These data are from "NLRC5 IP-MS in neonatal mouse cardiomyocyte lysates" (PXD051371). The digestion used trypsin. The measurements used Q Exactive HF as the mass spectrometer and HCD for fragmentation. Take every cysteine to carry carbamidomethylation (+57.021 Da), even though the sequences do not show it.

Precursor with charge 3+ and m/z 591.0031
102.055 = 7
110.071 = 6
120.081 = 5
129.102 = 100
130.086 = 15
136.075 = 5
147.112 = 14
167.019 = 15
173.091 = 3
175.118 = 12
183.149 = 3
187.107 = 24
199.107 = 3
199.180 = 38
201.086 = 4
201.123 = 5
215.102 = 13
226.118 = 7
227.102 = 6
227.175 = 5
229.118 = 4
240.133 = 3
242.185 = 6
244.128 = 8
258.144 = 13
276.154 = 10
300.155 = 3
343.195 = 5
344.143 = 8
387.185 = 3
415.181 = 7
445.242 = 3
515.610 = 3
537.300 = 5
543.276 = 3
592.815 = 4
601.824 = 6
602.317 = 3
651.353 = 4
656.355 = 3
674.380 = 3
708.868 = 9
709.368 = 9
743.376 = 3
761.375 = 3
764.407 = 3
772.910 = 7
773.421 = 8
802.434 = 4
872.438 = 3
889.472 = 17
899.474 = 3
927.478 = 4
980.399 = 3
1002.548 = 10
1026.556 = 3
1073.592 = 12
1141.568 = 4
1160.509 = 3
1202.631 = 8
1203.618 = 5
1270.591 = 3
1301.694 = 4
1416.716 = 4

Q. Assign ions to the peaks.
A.
147.112	y1 +K
276.154	y2 +E
674.380	y5 +RLE
802.434	y6 +Q
889.472	y7 +S
445.242	y7++
1002.548	y8 +L
1073.592	y9 +A
537.300	y9++
1202.631	y10 +E
601.824	y10++
1301.694	y11 +V
651.353	y11++
1416.716	y12 +D
708.868	y12++
772.910	y13++ +K
515.610	y13+++
227.175	b2 +LL
129.102	y1-H2O
130.086	y1-NH3
258.144	y2-H2O
387.185	y3-H2O
872.438	y7-NH3
592.815	y10-H2O++
764.407	y13-NH3++
199.180	a2
300.155	int. VEA
343.195	int. KDV
344.143	int. DVE
415.181	int. DVEA
102.055	immonium E
709.368	y12++ isotope

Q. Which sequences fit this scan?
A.
- LLKDVEALSQRLEEK - firm